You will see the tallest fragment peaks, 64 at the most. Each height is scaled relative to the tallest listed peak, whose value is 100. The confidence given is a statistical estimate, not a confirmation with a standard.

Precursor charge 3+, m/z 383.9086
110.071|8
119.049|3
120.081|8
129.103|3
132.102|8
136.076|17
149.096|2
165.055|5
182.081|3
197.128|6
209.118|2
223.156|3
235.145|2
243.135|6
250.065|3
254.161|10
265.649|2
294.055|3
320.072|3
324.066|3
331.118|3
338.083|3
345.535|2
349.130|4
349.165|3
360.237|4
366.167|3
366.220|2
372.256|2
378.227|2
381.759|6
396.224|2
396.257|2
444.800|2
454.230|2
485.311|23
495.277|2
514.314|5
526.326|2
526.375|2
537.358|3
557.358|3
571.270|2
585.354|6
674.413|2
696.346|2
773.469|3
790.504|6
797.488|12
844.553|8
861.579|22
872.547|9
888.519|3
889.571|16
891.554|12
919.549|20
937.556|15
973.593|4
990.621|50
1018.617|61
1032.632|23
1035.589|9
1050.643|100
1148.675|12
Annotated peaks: y1+ +L (132.102); y7+ (797.488); y9+ +PR (1050.643); b2+ +VP (197.128); b6++ (360.237); b7+ +A (790.504); b8+ +V (889.571); b9+ +E (1018.617); y2-H2O+ (243.135); y9-H2O+ (1032.632); b8-NH3+ (872.547); a8+ (861.579); a9+ (990.621); internal PR (254.161)
Proposed peptide: VPRPLRAVEL (very strong, 99%)
PTMs: none; Monoisotopic mass: 1148.7030 Da; Intensity explained: 57%; Backbone bonds with an ion: 7 of 9; Observed mass: 1148.704 Da

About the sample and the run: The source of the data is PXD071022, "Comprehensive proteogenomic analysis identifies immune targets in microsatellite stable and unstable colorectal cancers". Derived from Homo sapiens. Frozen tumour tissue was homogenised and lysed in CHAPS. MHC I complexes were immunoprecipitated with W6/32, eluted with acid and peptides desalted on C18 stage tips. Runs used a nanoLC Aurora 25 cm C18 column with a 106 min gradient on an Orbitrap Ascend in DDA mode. Sample details: material: primary tumor tissue (colon); clinical group: colorectal adenocarcinoma; extract: HLA class I peptides (W6/32 immunoprecipitation). The workflow contained no protease digestion step. Acquisition was done on Orbitrap Ascend.